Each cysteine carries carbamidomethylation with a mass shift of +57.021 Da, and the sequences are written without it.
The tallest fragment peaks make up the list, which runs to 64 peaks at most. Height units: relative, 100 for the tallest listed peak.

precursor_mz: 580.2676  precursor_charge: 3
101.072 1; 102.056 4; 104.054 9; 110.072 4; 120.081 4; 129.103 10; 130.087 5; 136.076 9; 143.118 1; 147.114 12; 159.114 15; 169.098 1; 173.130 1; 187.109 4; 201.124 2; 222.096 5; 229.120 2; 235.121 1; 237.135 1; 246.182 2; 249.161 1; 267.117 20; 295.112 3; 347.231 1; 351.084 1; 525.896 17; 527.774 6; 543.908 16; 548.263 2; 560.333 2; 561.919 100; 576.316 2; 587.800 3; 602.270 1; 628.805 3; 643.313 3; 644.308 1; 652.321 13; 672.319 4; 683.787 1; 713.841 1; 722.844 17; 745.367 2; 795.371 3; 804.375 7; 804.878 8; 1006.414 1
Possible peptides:
- MYTSSDCRYEVTVK [0.99]
Modified residues: only the fixed ones | Precursor mass error: +6.2 ppm | Intensity explained: 37% | Protein: GPI inositol-deacylase (PGAP1, Q75T13) | Protein's organism: Homo sapiens | Stretches of unproven order: S5-D6, C7-V11
Assignments: 267.12 (a2), 722.84 (y12^2), 147.11 (y1), 129.10 (y1-18), 104.05 (imm M), 136.08 (imm Y), 804.88 (y13^2+i), 804.38 (y13^2), 527.77 (y8^2), 130.09 (y1-17), 672.32 (y11^2), 102.06 (imm E), 795.37 (y13-18^2), 295.11 (b2), 628.81 (y10^2), 246.18 (y2), 713.84 (y12-18^2), 347.23 (y3)

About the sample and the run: The biological source of the sample is Homo sapiens. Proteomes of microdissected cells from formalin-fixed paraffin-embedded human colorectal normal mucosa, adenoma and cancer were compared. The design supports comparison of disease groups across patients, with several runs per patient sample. Recorded for this sample: material: colorectal tissue, microdissected cells (FFPE); clinical group: adenoma. Cleavage enzyme: trypsin. Frag. method: HCD.